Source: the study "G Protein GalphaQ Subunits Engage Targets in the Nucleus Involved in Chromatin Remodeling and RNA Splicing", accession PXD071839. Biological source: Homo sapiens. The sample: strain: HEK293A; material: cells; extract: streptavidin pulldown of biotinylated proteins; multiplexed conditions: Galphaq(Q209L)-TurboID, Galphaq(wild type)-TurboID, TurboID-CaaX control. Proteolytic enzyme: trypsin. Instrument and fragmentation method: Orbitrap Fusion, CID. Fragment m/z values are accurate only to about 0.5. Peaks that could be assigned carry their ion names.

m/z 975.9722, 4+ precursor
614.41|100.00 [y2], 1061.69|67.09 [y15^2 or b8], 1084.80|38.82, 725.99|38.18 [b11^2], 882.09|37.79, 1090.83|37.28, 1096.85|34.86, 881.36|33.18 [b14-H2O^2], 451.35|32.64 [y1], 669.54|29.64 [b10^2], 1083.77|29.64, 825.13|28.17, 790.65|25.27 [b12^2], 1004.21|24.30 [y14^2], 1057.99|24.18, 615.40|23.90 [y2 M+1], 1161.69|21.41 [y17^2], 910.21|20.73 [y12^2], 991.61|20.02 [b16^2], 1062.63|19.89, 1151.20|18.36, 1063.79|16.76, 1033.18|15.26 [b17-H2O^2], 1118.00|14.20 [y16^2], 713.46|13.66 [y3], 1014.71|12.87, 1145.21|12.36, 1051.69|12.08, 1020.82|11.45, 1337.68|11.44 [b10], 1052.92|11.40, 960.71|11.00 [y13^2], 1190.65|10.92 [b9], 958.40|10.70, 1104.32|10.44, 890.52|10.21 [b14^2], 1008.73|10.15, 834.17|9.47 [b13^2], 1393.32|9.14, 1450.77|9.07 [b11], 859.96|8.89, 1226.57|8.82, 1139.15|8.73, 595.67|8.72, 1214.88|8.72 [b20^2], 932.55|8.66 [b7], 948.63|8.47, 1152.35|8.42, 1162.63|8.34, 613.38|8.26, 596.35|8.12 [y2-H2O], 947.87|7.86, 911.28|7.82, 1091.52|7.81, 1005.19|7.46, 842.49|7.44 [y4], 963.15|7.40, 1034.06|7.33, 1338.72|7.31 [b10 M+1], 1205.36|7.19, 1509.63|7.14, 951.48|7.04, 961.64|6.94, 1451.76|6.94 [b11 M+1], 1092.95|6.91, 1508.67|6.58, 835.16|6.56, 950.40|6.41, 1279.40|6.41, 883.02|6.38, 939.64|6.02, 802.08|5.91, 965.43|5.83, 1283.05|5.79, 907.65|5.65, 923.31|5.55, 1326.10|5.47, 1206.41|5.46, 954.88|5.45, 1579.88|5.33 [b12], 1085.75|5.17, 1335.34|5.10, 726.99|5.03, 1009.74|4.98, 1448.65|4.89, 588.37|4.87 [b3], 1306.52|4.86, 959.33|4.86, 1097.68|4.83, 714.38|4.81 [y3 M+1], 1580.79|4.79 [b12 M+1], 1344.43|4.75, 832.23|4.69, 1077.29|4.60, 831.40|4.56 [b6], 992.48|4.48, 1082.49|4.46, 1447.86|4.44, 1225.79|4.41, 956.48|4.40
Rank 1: (+304.21)-GLLGDATEEFIESLDSTTDEEEDEEEVYK(+304.21)
Probability: 99%
Modifications: a TMTpro tag on the N-terminus and a TMTpro tag on K29
Calculated mass: 3899.8345 Da
Precursor error: +6.5 ppm
Backbone bonds with an ion: 17 of 28
Source protein: E3 ubiquitin-protein ligase UBR4 (UBR4, Q5T4S7)
Residues the ladder does not order: G1-L3, G4-A6, T18-E20, E21-E25